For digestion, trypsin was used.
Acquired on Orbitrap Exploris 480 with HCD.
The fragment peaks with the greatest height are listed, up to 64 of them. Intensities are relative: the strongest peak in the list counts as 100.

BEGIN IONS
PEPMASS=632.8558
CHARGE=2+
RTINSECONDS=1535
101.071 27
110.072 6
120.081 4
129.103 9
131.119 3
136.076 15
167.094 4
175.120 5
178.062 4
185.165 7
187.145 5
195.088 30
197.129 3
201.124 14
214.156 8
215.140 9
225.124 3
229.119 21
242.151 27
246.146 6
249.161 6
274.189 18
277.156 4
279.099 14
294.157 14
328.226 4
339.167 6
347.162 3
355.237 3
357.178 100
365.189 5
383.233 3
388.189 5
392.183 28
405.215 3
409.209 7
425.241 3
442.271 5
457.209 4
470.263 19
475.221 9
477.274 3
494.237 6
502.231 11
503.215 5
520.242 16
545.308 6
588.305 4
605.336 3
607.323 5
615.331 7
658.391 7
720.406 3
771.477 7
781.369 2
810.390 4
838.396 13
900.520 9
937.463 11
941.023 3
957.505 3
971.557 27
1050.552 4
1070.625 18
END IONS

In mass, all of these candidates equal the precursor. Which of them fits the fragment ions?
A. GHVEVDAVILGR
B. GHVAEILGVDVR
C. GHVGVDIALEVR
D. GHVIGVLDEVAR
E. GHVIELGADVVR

Answer: B
Totals of matched b and y ions: 5 for A, 13 for B, 6 for C, 5 for D and 6 for E.

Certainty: 0.99
Assignments: 110.072 is imm. H; 167.094 is a2; 175.120 is y1; 195.088 is b2; 274.189 is y2; 294.157 is b3; 477.274 is y9-H2O++; 494.237 is b5; 545.308 is y5; 607.323 is b6; 658.391 is y6; 720.406 is b7; 771.477 is y7; 900.520 is y8; 971.557 is y9; 1070.625 is y10